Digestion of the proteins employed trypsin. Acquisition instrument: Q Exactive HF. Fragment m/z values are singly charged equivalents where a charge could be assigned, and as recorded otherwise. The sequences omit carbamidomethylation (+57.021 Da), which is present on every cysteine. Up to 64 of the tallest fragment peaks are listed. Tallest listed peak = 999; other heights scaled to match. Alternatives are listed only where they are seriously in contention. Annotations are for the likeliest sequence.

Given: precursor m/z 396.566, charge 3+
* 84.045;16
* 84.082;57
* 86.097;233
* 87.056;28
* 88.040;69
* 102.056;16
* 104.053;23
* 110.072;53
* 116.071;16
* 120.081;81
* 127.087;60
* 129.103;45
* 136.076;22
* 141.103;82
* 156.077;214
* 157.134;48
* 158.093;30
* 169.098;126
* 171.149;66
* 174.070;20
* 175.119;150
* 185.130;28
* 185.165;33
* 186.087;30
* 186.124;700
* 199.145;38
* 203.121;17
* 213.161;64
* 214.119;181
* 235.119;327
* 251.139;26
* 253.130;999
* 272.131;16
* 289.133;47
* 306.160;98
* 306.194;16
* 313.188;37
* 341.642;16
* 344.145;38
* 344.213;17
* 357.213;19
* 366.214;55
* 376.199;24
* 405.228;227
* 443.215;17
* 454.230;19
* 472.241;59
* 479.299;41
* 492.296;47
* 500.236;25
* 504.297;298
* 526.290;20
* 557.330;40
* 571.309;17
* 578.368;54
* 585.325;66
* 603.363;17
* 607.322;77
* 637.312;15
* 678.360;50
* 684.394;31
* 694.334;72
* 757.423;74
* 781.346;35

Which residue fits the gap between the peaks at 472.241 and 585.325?
gap=113.084; residue=leucine or isoleucine (L/I); residue mass=113.084

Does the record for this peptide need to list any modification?
Nope.

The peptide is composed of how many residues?
Peptide length = 10 residues.

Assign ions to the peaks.
175.12 = y1 | 306.16 = y2 | 405.23 = y3 | 203.12 = y3^2+ | 504.30 = y4 | 603.36 = y5 | 357.21 = b3 | 472.24 = b4 | 585.33 = b5 | 684.39 = b6 | 158.09 = y1-NH3 | 289.13 = y2-NH3 | 454.23 = b4-H2O | 557.33 = a5 | 344.15 = internal DDL | 443.22 = internal DDLV | 84.08 = imm. K-NH3 | 86.10 = imm. L/I | 88.04 = imm. D | 104.05 = imm. M

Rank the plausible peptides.
LKDDLVVVMR
Reliability: 99%

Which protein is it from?
Phospho-2-dehydro-3-deoxyheptonate aldolase (SMACR_03269, A0A8S9A1B4), residues 89 to 98.

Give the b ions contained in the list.
b3, b4, b5 and b6.